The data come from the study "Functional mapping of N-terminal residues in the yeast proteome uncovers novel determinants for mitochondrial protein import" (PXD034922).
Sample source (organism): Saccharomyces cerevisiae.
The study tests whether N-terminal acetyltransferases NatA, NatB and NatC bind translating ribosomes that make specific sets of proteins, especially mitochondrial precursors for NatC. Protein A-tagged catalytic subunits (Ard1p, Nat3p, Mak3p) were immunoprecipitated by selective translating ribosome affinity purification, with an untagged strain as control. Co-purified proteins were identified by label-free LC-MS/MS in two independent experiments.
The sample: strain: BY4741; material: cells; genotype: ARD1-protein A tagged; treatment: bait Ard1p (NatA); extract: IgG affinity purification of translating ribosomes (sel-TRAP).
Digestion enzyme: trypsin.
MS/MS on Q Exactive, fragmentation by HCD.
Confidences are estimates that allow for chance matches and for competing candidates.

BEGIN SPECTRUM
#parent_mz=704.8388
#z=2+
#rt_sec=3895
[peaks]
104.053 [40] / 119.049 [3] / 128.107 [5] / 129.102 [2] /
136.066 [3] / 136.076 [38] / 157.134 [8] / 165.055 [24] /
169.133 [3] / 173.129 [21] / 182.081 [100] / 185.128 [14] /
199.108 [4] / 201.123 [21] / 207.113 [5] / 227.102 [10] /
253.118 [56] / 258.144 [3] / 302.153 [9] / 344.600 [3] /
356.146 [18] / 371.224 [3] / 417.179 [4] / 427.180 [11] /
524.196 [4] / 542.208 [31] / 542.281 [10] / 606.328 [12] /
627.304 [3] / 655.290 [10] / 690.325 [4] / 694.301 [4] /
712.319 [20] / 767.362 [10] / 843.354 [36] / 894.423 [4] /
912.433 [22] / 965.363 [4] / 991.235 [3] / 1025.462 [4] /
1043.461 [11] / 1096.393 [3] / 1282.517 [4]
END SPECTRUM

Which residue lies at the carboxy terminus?
The residue is tyrosine (Y).

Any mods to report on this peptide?
None to report.

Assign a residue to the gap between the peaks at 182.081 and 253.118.
The two peaks differ by 71.037; this matches alanine (A), residue mass 71.037.

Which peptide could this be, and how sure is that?
VTPEEADLGMIAY
Estimated confidence: almost certain
Close rivals: none

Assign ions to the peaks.
* 104.053 = immonium M
* 136.076 = immonium Y
* 157.134 = int. IA-CO
* 173.129 = a(2)
* 182.081 = y(1)
* 185.128 = int. IA
* 199.108 = int. TP
* 201.123 = b(2)
* 227.102 = int. PE
* 253.118 = y(2)
* 302.153 = int. LGM
* 356.146 = int. PEE
* 417.179 = int. DLGM
* 427.180 = int. PEEA
* 542.208 = int. PEEAD
* 627.304 = b(6)
* 655.290 = int. PEEADL
* 894.423 = b(9)-H2O
* 912.433 = b(9)
* 1025.462 = b(10)-H2O
* 1043.461 = b(10)

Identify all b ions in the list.
b2, b6, b9 and b10.

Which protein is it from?
ATP-dependent 6-phosphofructokinase subunit beta (PFK2, P16862), residues 659 to 671.

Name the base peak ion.
m/z 182.081, ion y(1), the last residue (Y), charge 1+.